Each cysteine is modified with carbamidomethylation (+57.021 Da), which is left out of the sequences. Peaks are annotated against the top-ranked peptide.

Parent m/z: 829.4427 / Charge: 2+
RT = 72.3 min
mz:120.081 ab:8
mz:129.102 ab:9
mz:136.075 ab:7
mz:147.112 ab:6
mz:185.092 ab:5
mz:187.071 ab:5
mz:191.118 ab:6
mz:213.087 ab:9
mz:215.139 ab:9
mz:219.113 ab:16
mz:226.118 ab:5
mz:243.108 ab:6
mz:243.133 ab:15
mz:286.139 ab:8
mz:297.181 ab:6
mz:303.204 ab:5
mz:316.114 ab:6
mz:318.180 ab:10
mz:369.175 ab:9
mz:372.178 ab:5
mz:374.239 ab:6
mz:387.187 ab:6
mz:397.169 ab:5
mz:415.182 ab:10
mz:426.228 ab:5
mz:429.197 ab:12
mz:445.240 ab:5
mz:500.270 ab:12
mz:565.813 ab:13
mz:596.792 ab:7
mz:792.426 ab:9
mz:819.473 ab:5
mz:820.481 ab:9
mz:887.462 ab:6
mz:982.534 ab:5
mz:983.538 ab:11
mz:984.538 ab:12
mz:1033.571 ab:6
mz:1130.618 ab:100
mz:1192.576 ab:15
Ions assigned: 147.112 is y1 +K; 445.240 is y4 +SNP; 792.426 is y7 +SFL; 1033.571 is y10 +GAI; 1130.618 is y11 +P; 565.813 is y11++; 243.133 is b2 +IE; 372.178 is b3 +E; 429.197 is b4 +G; 129.102 is y1-H2O; 215.139 is a2; 187.071 is internal EG; 226.118 is internal PGA; 286.139 is internal EGV; 316.114 is internal EEG; 415.182 is internal EEGV; 120.081 is immonium F
Top candidate: IEEGVPGAISFLSNPK
Confidence: 99%
Modifications: none; Theoretical neutral mass: 1656.8723 Da; Precursor error: -0.9 ppm; Matched intensity: 56%; Protein match: UDP-3-O-acylglucosamine N-acyltransferase (lpxD, D8DWV1); Location: 30-45; Protein's organism: Segatella baroniae; Observed mass: 1656.871 Da; Residues the ladder does not order: I1-E2, G7-I9, S10-L12, S13-P15

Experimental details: The sample is from Segatella baroniae B14. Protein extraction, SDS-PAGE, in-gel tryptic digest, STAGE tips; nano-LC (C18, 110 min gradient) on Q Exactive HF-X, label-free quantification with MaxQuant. Recorded for this sample: strain: B14; material: cells; medium: M2-B. Proteolysis was carried out with trypsin. Precursors were fragmented using HCD.